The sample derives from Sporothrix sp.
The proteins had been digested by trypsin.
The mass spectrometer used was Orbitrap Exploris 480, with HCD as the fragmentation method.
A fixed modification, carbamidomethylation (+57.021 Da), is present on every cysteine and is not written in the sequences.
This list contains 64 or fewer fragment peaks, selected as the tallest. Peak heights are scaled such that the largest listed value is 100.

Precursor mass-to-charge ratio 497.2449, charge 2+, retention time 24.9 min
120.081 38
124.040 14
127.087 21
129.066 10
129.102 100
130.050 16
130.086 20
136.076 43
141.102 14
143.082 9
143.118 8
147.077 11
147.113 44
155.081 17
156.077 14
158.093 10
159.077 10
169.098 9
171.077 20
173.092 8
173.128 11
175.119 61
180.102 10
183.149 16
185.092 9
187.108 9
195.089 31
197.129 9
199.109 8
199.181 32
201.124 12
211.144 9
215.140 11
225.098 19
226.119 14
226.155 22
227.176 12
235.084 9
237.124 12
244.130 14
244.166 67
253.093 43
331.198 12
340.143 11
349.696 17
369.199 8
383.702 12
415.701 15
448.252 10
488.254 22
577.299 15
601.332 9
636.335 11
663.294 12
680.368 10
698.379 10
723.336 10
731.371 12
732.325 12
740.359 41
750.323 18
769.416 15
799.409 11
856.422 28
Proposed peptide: HGYGTFSPK (confidence 99%)
Share of listed intensity explained: 39%
Bonds covered: 6 of 8
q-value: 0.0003
Residues whose order the peaks leave open: G4-F6
Peaks accounted for:
120.081: imm(F)
129.102: y1-H2O
130.086: y1-NH3
136.076: imm(Y)
147.113: y1
195.089: b2
226.155: y2-H2O
244.166: y2
331.198: y3
340.143: b3-H2O
636.335: y6
663.294: b6
750.323: b7
799.409: y7
856.422: y8